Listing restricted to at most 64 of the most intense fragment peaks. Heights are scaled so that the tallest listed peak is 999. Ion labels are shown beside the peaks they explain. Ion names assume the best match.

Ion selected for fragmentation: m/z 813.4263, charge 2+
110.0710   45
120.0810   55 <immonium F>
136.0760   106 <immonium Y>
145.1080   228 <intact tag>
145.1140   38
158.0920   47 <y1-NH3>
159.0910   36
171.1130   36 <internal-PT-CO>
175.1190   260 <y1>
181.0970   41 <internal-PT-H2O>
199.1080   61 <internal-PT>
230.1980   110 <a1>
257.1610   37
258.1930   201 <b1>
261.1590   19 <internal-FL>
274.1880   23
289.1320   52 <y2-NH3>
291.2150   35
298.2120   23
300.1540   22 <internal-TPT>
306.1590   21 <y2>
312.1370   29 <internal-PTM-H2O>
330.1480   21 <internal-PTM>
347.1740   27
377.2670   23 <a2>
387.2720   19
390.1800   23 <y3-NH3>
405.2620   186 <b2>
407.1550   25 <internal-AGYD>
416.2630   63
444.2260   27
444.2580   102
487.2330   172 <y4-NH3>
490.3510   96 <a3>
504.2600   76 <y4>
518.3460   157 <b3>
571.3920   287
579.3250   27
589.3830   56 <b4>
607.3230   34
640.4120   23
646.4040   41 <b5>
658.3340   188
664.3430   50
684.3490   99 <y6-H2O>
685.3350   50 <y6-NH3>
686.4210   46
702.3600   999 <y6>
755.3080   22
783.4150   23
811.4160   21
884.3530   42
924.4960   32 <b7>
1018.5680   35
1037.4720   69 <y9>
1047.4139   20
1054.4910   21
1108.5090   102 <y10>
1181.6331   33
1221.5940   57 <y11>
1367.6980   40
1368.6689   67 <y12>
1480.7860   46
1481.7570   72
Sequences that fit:
1. (+144.10)-LFLAGYDPTPTMR | very high
Chemical formula: C72[13C]3H116N17[15N]O20S; Calculated monoisotopic mass: 1624.8405 Da; Matched intensity: 71%; Taxon: Mus musculus; Neutral mass: 1624.838 Da; Order not fixed by the main ion series: Y6-D7, P8-T9, P10-T11

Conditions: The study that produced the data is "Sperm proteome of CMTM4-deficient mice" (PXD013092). Origin (species): Mus musculus. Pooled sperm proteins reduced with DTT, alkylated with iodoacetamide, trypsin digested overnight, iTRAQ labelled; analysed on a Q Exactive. The sample: material: sperm; itraq mix: Cmtm4 knockout and wild type. Digestion protease: trypsin. The instrument used was Q Exactive.